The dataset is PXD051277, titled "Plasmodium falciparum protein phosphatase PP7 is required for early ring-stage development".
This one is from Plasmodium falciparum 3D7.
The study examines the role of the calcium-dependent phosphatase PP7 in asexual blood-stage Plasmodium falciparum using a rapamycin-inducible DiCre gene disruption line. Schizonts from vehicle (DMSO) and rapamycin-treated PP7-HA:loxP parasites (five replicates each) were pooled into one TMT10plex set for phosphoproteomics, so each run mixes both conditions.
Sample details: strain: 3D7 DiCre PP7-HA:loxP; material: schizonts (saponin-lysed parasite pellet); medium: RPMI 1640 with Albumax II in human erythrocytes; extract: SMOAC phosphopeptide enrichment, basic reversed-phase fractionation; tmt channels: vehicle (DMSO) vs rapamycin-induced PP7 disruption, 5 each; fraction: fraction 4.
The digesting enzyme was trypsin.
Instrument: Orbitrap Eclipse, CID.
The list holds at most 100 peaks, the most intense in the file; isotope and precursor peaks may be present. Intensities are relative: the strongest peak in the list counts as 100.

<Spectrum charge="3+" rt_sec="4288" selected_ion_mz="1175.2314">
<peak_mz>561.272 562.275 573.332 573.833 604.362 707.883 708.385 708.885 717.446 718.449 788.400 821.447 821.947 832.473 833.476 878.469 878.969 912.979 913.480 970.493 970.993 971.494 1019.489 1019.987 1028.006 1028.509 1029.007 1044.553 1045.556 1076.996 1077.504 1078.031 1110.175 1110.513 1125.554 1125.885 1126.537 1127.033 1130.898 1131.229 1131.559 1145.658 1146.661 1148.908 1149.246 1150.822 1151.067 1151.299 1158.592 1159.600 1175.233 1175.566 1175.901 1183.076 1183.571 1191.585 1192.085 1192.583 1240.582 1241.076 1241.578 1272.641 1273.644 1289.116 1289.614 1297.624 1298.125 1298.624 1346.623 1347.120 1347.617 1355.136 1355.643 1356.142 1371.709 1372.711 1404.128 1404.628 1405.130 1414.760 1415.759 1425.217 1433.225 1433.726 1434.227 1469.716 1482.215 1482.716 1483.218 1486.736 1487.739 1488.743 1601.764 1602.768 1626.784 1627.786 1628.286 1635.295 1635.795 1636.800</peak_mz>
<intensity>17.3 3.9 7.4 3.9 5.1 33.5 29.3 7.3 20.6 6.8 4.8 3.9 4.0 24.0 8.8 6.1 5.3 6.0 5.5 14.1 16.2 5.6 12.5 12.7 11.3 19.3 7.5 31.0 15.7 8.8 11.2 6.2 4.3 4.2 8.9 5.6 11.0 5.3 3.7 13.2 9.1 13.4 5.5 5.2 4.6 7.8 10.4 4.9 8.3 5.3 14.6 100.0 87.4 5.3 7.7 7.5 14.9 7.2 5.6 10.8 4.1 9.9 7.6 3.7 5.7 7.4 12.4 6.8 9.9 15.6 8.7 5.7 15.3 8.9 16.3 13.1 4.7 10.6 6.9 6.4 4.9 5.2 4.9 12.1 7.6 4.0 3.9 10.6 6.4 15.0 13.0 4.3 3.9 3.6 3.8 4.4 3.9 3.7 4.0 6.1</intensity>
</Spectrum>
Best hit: (tmt)-SEDINK(tmt)PGDINNS(ph)DDVNNPDDINNK(tmt) (99%)
Theoretical neutral mass: 3522.6720 Da
Mass error: +0.1 ppm
Bonds covered: 15 of 24
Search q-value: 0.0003
Residues the ladder does not order: S1-D3, I4-N5, P7-D9, I10-N11, P19-D20, N23-K25
Annotation: 561.27 b3, 562.28 b3 iso1, 573.33 b6++, 573.83 b6++ iso1, 604.36 y3, 707.88 b9++, 708.39 b9++ iso1, 708.89 b9++ iso2, 717.45 y4, 718.45 y4 iso1, 788.40 b5, 821.45 b11++, 821.95 b11++ iso1, 832.47 y5, 833.48 y5 iso1, 878.47 b12++, 878.97 b12++ iso1, 912.98 b13-H3PO4++, 913.48 b13-H3PO4++ iso1, 970.49 b14-H3PO4++, 970.99 b14-H3PO4++ iso1, 971.49 b14-H3PO4++ iso2, 1019.49 b14++, 1019.99 b14++ iso1, 1028.01 b15-H3PO4++, 1028.51 b15-H3PO4++ iso1, 1029.01 b15-H3PO4++ iso2, 1044.55 y7, 1045.56 y7 iso1, 1077.00 b15++, 1077.50 b15++ iso1, 1126.54 b16++, 1127.03 b16++ iso1, 1145.66 b6, 1146.66 b6 iso1, 1158.59 y8, 1159.60 y8 iso1, 1175.23 precursor+++, 1191.59 b18-H3PO4++, 1192.09 b18-H3PO4++ iso1, 1192.58 b18-H3PO4++ iso2, 1240.58 b18++, 1241.08 b18++ iso1, 1241.58 b18++ iso2, 1272.64 y9, 1273.64 y9 iso1, 1297.62 b20-H3PO4++, 1298.13 b20-H3PO4++ iso1, 1298.62 b20-H3PO4++ iso2, 1346.62 b20++, 1347.12 b20++ iso1, 1347.62 b20++ iso2, 1355.14 b21-H3PO4++, 1355.64 b21-H3PO4++ iso1, 1356.14 b21-H3PO4++ iso2, 1371.71 y10, 1372.71 y10 iso1, 1404.13 b21++, 1404.63 b21++ iso1, 1405.13 b21++ iso2, 1414.76 b9, 1415.76 b9 iso1, 1433.23 y22-H3PO4++, 1433.73 y22-H3PO4++ iso1, 1434.23 y22-H3PO4++ iso2, 1469.72 y11-NH3, 1482.22 y22++, 1482.72 y22++ iso1, 1483.22 y22++ iso2, 1486.74 y11, 1487.74 y11 iso1, 1488.74 y11 iso2, 1601.76 y12, 1602.77 y12 iso1